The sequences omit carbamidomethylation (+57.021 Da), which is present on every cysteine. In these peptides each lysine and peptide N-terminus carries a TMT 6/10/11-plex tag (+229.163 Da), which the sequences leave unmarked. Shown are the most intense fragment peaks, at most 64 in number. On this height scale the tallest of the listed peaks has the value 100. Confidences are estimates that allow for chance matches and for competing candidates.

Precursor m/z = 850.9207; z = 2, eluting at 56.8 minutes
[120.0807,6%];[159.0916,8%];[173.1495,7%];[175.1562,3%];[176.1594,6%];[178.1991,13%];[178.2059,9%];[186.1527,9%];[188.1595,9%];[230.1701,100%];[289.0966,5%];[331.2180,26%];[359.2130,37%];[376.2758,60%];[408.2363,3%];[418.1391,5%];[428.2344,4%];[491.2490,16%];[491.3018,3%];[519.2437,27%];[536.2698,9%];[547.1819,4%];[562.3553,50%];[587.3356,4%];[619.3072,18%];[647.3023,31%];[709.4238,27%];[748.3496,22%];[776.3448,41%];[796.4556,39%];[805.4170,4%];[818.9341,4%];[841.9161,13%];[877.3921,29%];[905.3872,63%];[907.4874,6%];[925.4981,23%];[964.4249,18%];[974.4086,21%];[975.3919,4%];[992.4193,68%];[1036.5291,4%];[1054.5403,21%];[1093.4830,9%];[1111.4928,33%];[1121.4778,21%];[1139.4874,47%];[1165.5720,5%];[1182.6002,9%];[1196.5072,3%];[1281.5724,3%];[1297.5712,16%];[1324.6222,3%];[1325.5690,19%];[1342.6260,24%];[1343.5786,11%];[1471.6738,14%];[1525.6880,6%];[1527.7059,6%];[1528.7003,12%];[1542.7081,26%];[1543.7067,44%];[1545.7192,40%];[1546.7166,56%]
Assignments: y1 +K (376.28), y2 +W (562.36), y3 +F (709.42), y4 +S (796.46), y5 +E (925.50), y6 +E (1054.54), y7 +Q (1182.60), y8 +C (1342.63), b1 +E (359.21), b2 +C (519.24), b3 +Q (647.30), b4 +E (776.34), b5 +E (905.39), b6 +S (992.42), b7 +F (1139.49), b8 +W (1325.57), y5-H2O (907.49), y6-H2O (1036.53), y7-NH3 (1165.57), y8-H2O (1324.62), b6-H2O (974.41), b6-NH3 (975.39), b7-H2O (1121.48), a1 (331.22), a2 (491.25), a3 (619.31), a4 (748.35), a5 (877.39), a6 (964.42), a7 (1111.49), a8 (1297.57), parent-H2O(2+) (841.92), CQ internal (289.10), CQE internal (418.14), CQEE internal (547.18), Imm-F (120.08), Imm-W (159.09), whole tag (230.17)
Top candidate: ECQEESFWK (confidence 0.99)
Mods: only the fixed ones; Formula: C70[13C]8H115N15[15N]2O23S; Calculated monoisotopic mass: 1699.8282 Da; Precursor error: -0.8 ppm; Intensity explained: 75%; Backbone bonds with an ion: 8 of 8; Protein: OCIA domain-containing protein 2 (Ociad2, Q9D8W7); Observed mass: 1699.827 Da; Stretches of unproven order: none

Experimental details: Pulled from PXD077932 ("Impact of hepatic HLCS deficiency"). The sample under study is from Mus musculus. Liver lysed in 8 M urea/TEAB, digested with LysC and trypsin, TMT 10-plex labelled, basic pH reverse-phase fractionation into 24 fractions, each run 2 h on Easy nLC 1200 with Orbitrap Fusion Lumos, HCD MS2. Conditions of this sample: run type: fraction series; material: liver; genotype: Hlcs floxed; time: 24 h fasted; tmt mix: eGFP-injected control and iCre-injected Hlcs liver knockout; fraction: 16. Protease for the digest: trypsin. Fragmentation was carried out by HCD, with Orbitrap Fusion Lumos as the instrument.